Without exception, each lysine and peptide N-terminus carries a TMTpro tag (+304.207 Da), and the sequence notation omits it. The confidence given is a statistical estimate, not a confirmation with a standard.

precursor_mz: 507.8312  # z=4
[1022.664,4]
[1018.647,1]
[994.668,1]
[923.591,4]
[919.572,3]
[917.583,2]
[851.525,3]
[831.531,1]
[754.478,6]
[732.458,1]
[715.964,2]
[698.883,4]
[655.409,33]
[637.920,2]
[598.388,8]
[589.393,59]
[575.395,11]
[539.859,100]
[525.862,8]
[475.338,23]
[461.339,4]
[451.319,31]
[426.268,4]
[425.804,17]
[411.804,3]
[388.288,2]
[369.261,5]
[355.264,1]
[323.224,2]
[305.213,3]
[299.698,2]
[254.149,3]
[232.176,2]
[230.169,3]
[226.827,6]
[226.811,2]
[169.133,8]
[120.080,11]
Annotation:
120.080	imm(F)
254.149	internal PVG
299.698	y2²⁺
305.213	whole tag
369.261	b1²⁺
425.804	b2²⁺
426.268	y5²⁺
451.319	y1
475.338	b3²⁺
539.859	b4²⁺
589.393	b5²⁺
598.388	y2
637.920	b6²⁺
655.409	y3
715.964	b8²⁺
754.478	y4
851.525	y5
Proposed peptide: KLVEVPVGFK - very strong
Modified residues: only the fixed ones; Formula: C78[13C]21H165N15[15N]6O22; Calculated mass: 2027.2965 Da; Mass error: -0.4 ppm; Matched intensity: 81%; Bond coverage: 9 of 9; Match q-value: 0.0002; Precursor neutral mass: 2027.296 Da

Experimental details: Digestion was done with trypsin. Measured on Orbitrap Fusion Lumos.